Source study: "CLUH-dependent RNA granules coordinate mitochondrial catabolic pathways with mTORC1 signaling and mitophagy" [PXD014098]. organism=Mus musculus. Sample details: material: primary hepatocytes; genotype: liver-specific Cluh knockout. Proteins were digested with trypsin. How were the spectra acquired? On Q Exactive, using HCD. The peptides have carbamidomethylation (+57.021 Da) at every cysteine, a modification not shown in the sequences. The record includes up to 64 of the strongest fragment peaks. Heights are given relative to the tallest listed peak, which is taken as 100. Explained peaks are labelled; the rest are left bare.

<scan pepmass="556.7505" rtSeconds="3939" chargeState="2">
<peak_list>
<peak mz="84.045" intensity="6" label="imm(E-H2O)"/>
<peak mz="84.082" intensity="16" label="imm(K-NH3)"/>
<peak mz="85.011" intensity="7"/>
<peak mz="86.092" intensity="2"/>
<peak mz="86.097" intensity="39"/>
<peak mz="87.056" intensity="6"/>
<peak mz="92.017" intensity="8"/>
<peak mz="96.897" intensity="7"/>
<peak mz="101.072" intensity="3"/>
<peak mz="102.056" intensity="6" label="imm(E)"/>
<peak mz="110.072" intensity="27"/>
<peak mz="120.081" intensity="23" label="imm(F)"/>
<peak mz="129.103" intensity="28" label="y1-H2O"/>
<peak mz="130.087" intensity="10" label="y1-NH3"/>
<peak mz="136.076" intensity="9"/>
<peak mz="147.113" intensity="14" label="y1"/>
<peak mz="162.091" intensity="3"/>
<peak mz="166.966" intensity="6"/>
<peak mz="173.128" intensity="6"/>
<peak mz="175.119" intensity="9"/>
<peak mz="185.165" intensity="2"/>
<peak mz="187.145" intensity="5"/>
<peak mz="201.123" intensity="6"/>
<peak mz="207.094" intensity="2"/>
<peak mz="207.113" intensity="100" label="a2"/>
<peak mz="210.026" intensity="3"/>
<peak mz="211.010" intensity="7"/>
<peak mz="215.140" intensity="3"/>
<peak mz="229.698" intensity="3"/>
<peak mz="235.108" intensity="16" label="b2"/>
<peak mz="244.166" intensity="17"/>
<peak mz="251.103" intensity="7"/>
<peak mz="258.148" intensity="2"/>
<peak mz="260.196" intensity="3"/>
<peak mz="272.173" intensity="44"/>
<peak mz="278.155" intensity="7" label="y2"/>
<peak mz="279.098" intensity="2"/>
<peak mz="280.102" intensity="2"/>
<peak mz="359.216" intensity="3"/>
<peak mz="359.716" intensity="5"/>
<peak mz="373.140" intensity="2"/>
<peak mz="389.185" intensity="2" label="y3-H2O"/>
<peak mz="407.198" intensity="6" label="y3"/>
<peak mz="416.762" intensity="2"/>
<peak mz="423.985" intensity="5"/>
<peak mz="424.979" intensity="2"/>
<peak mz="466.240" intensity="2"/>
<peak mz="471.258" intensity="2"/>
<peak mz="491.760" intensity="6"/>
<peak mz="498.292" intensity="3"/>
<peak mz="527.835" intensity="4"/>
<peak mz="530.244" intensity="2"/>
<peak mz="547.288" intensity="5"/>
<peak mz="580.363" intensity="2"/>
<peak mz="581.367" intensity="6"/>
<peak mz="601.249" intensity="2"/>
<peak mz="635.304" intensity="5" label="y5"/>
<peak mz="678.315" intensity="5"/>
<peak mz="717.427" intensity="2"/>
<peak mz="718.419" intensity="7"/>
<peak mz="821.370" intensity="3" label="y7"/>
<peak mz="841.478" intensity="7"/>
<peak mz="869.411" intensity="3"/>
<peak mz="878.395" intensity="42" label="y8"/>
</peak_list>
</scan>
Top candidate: SFGGEEVEMK
P(correct): 0.99
Modified residues: none
Error: +0.8 ppm
Matched intensity: 47%
Cleavages seen: 6 of 9
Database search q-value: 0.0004
Taxon: Mus musculus
Measured neutral mass: 1111.486 Da
Stretches of unproven order: S1-F2, G4-E5, E6-V7